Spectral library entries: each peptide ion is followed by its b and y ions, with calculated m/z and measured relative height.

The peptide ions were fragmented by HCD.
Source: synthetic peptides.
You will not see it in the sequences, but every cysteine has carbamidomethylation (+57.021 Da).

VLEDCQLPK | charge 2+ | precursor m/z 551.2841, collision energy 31
[147.113,38%] y1|[213.160,46%] b2|[244.166,58%] y2|[323.173,2%] y5++|[342.202,6%] b3|[357.250,16%] y3
[445.208,2%] y7++|[485.308,4%] y4|[501.750,19%] y8++|[617.260,1%] b5|[645.339,25%] y5|[745.319,1%] b6
[760.366,43%] y6|[889.408,100%] y7|[955.455,1%] b8|[1002.492,32%] y8

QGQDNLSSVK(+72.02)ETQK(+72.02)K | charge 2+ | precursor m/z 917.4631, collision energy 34
[147.113,21%] y1|[186.087,17%] b2|[314.146,10%] b3|[347.229,61%] y2|[429.173,7%] b4|[475.287,11%] y3
[543.216,9%] b5|[576.335,40%] y4|[705.378,24%] y5|[905.494,69%] y6|[1004.562,13%] y7|[1091.594,52%] y8
[1178.626,100%] y9|[1291.710,18%] y10|[1405.753,13%] y11|[1520.780,14%] y12

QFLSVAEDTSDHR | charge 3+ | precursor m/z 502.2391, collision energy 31
[156.593,1%] y2++|[175.119,100%] y1|[257.622,4%] y4++|[308.146,15%] y5++|[312.178,83%] y2|[365.659,23%] y6++
[427.205,19%] y3|[430.181,25%] y7++|[465.699,36%] y8++|[476.250,2%] b4|[514.237,24%] y4|[515.233,25%] y9++
[558.749,21%] y10++|[575.319,1%] b5|[615.284,49%] y5|[615.291,49%] y11++|[730.311,46%] y6|[859.354,51%] y7
[890.425,5%] b8|[930.391,47%] y8|[1029.460,13%] y9|[1116.492,2%] y10